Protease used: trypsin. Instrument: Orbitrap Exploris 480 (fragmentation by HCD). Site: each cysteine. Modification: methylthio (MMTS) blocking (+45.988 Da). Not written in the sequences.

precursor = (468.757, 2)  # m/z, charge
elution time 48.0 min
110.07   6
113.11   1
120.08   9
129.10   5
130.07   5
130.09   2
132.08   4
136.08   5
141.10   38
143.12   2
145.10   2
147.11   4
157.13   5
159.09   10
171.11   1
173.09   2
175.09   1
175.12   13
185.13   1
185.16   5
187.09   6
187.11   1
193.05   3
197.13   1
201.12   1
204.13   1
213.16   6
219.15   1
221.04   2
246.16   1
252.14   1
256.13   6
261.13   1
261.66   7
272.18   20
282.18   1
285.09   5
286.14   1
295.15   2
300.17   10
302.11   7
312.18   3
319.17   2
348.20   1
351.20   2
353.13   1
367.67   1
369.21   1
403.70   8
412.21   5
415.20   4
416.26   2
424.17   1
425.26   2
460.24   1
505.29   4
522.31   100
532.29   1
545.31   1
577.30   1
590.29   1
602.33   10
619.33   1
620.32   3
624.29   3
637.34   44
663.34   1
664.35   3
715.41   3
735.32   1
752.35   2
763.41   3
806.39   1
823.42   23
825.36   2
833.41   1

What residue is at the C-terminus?
Arginine (R)

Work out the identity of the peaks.
175.12 is y1 +R, 312.18 is y2 +H, 425.26 is y3 +I, 522.31 is y4 +P, 261.66 is y4 2+, 637.34 is y5 +D, 319.17 is y5 2+, 823.42 is y6 +W, 412.21 is y6 2+, 300.17 is b2 +IW, 415.20 is b3 +D, 295.15 is y2-NH3, 505.29 is y4-NH3, 619.33 is y5-H2O, 620.32 is y5-NH3, 806.39 is y6-NH3, 403.70 is y6-NH3 2+, 272.18 is a2, 460.24 is p-NH3 2+, 302.11 is int WD, 348.20 is int PIH, 110.07 is immonium H, 159.09 is immonium W

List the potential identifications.
#1 IWDPIHR - 0.99

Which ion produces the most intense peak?
The peak at m/z 522.31 belongs to y4, i.e. the last 4 residues (PIHR), charge 1+.

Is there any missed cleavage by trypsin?
None were missed.

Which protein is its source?
Tripeptidyl-peptidase 2 (Tpp2, Q64560), residues 137 to 143.